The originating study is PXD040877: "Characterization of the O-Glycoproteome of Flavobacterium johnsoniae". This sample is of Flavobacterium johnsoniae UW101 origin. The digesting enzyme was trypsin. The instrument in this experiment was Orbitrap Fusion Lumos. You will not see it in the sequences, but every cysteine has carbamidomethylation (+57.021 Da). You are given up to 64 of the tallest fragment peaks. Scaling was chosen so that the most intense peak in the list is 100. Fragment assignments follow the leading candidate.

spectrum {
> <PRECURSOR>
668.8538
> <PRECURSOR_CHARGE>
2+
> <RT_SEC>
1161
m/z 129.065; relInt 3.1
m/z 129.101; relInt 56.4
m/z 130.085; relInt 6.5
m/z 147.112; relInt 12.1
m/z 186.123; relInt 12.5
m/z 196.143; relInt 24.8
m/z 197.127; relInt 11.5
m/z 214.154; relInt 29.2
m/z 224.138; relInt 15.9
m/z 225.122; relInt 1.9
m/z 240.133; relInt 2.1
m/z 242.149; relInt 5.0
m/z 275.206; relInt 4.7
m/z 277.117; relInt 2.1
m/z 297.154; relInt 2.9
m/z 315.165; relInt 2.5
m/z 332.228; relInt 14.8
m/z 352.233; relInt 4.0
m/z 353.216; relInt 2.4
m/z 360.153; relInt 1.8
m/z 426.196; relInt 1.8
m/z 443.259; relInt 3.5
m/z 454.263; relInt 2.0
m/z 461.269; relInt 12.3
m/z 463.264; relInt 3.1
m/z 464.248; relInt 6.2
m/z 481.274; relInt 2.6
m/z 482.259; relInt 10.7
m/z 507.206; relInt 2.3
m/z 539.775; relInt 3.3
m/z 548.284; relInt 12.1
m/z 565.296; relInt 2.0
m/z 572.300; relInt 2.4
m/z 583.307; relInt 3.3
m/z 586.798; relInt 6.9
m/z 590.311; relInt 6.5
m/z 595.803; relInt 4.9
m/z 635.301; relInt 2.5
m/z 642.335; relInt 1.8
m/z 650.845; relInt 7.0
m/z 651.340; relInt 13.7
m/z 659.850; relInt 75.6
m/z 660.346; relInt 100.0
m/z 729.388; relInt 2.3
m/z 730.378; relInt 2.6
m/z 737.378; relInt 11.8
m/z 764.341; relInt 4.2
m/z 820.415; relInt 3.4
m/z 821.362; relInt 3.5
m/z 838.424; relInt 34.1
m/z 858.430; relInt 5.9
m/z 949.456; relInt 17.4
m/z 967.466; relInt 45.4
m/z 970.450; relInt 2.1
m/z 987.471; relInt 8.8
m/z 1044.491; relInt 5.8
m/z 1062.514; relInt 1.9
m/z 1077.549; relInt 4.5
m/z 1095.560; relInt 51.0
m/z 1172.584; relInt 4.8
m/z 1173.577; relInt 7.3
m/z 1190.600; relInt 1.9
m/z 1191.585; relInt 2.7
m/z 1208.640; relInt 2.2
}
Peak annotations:
129.101,y1-H2O
130.085,y1-NH3
147.112,y1
186.123,int. GK
214.154,a2
224.138,b2-H2O
225.122,b2-NH3
242.149,b2
275.206,y2
277.117,int. FE
297.154,int. EGK-H2O
315.165,int. EGK
332.228,y3
352.233,b3-H2O
353.216,b3-NH3
443.259,y4-H2O
461.269,y4
481.274,b4-H2O
482.259,b4-NH3
507.206,int. ETFE
539.775,y9-NH3++
548.284,y9++
572.300,y5-H2O
583.307,b5-NH3
586.798,b10-H2O++
590.311,y5
595.803,b10++
659.850,parent-H2O++
660.346,parent-NH3++
729.388,b6-H2O
730.378,b6-NH3
737.378,y6
820.415,y7-H2O
838.424,y7
858.430,b7-H2O
949.456,y8-H2O
967.466,y8
987.471,b8-H2O
1044.491,b9-H2O
1077.549,y9-H2O
1095.560,y9
1172.584,b10-H2O
1173.577,b10-NH3
1190.600,b10
1208.640,y10
Leading candidate: QIKETFEEGKK
Match confidence: 0.99
Modified residues: none
Monoisotopic mass: 1335.7034 Da
Bond coverage: 10 of 10
Source protein: Lysine--tRNA ligase (lysS, A5FIL3)